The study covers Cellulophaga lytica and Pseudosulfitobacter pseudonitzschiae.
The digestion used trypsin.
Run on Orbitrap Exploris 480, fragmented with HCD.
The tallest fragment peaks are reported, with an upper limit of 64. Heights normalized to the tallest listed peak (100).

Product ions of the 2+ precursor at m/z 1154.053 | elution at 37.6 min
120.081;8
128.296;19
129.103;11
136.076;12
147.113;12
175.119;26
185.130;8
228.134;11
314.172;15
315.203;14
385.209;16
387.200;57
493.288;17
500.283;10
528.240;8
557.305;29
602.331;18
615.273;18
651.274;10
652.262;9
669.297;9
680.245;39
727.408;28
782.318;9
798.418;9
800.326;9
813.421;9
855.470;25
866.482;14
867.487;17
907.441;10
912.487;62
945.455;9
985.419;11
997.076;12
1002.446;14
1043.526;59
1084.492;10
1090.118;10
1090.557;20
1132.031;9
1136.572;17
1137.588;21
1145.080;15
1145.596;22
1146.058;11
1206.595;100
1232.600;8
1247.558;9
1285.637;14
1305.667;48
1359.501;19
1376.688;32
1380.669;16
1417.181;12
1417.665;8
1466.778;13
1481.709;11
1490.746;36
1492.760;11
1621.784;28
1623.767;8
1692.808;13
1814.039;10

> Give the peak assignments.
- 175.119: y1
- 387.200: y3
- 500.283: y4
- 557.305: y5
- 727.408: y7
- 855.470: y9
- 912.487: y10
- 1043.526: y11
- 1206.595: y12
- 1305.667: y13
- 1376.688: y14
- 1490.746: y15
- 1621.784: y16
- 1692.808: y17
- 528.240: b5
- 615.273: b6
- 1002.446: b10
- 669.297: b7-NH3
- 800.326: b8-NH3
- 985.419: b10-NH3
- 1084.492: b11-NH3
- 1247.558: b12-NH3
- 228.134: int(LN)
- 136.076: imm. Y

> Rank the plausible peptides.
ADLNNSAMNAVYMGGAGLGLPDR
Confidence: confident, 99%

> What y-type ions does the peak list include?
y1, y3, y4, y5, y7, y9, y10, y11, y12, y13, y14, y15, y16 and y17.

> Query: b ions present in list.
b5, b6 and b10.

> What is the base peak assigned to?
m/z 1206.595 is assigned as y12, that is, the last 12 residues (YMGGAGLGLPDR), charge 1+.

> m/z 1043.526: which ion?
m/z 1043.526 is identified as y11, representing the last 11 residues (MGGAGLGLPDR), charge 1+.